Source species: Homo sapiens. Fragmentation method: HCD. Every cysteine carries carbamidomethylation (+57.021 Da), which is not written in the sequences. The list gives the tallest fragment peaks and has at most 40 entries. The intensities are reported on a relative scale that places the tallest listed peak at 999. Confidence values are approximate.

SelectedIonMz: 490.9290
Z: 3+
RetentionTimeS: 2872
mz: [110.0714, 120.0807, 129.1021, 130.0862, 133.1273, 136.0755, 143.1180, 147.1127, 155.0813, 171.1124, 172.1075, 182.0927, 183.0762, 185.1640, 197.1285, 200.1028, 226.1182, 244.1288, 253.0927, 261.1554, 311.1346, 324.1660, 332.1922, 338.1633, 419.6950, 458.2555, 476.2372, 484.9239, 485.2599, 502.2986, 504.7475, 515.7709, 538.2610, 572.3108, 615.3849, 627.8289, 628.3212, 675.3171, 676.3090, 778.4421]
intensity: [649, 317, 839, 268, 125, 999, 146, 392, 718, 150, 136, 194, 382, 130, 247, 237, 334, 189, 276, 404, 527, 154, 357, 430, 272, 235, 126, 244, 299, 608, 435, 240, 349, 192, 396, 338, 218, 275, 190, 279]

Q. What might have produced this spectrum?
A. QAQIDHYLGLANK (99%)

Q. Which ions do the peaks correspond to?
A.
imm(Y): 136.0755
y1-H2O: 129.1021
imm(H): 110.0714
y5: 502.2986
b3-NH3: 311.1346
b9-H2O²⁺: 504.7475
b6-H2O²⁺: 338.1633
y2: 261.1554
y6: 615.3849
y1: 147.1127
b2-NH3: 183.0762
y3: 332.1922
b5-H2O: 538.2610
y11-NH3²⁺: 627.8289
precursor-H2O³⁺ M+1: 485.2599
y7: 778.4421
DH internal: 253.0927
b6-H2O: 675.3171
b7-H2O²⁺: 419.6950
y1-NH3: 130.0862
precursor-H2O³⁺: 484.9239
y9²⁺: 515.7709
b2: 200.1028
y8²⁺: 458.2555
b2-H2O: 182.0927
y10²⁺: 572.3108
b6-NH3: 676.3090
y2-NH3: 244.1288
LG internal: 171.1124
LG-CO internal: 143.1180
a2: 172.1075
b8-H2O²⁺: 476.2372

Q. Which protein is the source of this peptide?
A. Reticulon-4 (RTN4, Q9NQC3), residues 1159 to 1171.

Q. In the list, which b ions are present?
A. b2.